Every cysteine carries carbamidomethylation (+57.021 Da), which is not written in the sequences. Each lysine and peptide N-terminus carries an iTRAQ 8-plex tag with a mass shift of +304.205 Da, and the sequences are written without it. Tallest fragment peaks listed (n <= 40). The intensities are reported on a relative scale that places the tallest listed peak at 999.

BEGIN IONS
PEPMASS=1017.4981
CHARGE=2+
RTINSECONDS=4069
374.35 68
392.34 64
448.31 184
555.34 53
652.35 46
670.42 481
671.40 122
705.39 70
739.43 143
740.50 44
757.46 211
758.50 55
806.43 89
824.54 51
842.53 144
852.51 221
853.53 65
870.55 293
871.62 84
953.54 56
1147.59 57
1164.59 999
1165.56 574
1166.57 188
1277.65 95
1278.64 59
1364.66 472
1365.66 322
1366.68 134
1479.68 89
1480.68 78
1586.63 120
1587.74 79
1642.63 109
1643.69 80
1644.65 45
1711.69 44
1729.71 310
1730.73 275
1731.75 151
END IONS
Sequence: SYDSLPNFTAADCLR
Posterior probability: 99%
PTMs: only the fixed ones; Molecular formula: C81[13C]7H136N23[15N]O29S; Calculated mass: 2032.9831 Da; Share of listed intensity explained: 86%; Bond coverage: 9 of 14; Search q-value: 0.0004; Protein match: Fam91a1 protein (Fam91a1, B2RYP3); Location: 111-125; Neutral mass: 2032.982 Da; Stretches of unproven order: P6-N7, A10-D12, C13-R15
Ion assignments: y10 1164.59 | y10 iso1 1165.56 | b3 670.42 | y12 1364.66 | y12 iso1 1365.66 | b13-NH3 1729.71 | b5 870.55 | b13-NH3 iso1 1730.73 | b5-H2O 852.51 | b4 757.46 | y3 448.31 | a5 842.53 | b4-H2O 739.43 | b3 iso1 671.40 | y14 1642.63 | y11 1277.65 | y13 1479.68 | y7 806.43 | b5 iso1 871.62 | y14 iso1 1643.69 | y13 iso1 1480.68 | y6 705.39 | b5-H2O iso1 853.53 | b1 392.34 | y11 iso1 1278.64 | y10-NH3 1147.59 | y8 953.54 | b4 iso1 758.50 | b2 555.34 | b3-H2O 652.35

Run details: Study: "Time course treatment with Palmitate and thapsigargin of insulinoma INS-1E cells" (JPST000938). Taxonomy: Rattus rattus. Sample conditions: material: INS-1E insulinoma cells; strain: INS-1E. Protease: trypsin. MS instrument: LTQ Orbitrap Velos | fragmentation: CID. Fragment tolerance: 0.5 m/z.